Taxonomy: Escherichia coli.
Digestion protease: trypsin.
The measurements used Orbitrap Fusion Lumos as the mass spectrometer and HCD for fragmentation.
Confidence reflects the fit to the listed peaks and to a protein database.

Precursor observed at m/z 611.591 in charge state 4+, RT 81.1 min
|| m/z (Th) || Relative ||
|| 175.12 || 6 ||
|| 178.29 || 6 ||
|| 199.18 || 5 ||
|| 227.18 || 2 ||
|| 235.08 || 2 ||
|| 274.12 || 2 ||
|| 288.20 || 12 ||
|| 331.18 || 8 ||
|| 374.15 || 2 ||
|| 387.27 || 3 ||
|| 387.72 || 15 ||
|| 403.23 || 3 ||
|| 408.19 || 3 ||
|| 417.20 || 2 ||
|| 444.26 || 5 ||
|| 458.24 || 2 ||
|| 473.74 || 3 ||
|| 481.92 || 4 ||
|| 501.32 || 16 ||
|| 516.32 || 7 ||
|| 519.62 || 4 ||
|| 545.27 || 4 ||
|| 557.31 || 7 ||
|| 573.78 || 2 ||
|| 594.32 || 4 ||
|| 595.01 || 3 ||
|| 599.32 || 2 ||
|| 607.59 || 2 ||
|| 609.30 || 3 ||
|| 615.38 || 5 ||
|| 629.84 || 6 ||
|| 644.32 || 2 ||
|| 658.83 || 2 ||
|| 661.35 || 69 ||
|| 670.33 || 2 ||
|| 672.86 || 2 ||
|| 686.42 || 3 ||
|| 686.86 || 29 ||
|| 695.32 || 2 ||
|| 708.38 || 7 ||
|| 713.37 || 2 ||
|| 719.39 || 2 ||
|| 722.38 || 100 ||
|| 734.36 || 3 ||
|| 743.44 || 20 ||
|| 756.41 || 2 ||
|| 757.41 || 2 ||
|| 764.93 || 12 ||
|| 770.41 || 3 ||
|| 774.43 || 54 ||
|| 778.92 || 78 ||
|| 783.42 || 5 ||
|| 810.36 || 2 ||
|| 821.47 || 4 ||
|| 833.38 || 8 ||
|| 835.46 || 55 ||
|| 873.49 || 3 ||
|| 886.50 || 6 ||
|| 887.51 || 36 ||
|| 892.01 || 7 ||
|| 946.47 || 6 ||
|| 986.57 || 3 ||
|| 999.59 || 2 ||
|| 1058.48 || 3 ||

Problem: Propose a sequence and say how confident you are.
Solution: LGSQFHIPHGLANALLIC(cam)NVIR
Confidence in the match: 99%

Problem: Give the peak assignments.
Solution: 175.12 y1 +R | 288.20 y2 +I | 387.27 y3 +V | 501.32 y4 +N | 661.35 y5 +C(cam) | 331.18 y5(2+) | 774.43 y6 +I | 387.72 y6(2+) | 887.51 y7 +L | 444.26 y7(2+) | 670.33 b6 | 783.42 b7 +I | 594.32 b11(2+) | 629.84 b12(2+) +A | 686.86 b13(2+) +N | 458.24 b13(3+) | 722.38 b14(2+) +A | 481.92 b14(3+) | 778.92 b15(2+) +L | 519.62 b15(3+) | 835.46 b16(2+) +L | 557.31 b16(3+) | 892.01 b17(2+) +I | 595.01 b17(3+) | 719.39 b20(3+) +C(cam)NV | 644.32 y5-NH3 | 757.41 y6-NH3 | 713.37 b14-H2O(2+) | 770.41 b15-NH3(2+) | 199.18 int(LL-CO) | 227.18 int(LL) | 274.12 int(IC(cam)) | 374.15 int(C(cam)NV)

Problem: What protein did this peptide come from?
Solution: Bifunctional aldehyde-alcohol dehydrogenase AdhE (adhE, P0A9Q8), residues 729 to 750.

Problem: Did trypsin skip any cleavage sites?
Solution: Zero missed sites.

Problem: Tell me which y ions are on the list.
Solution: y1, y2, y3, y4, y5, y6 and y7.

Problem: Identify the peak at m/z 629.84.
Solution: The peak at m/z 629.84 is assigned to b12(2+), which represents the first 12 residues (LGSQFHIPHGLA), charge 2+.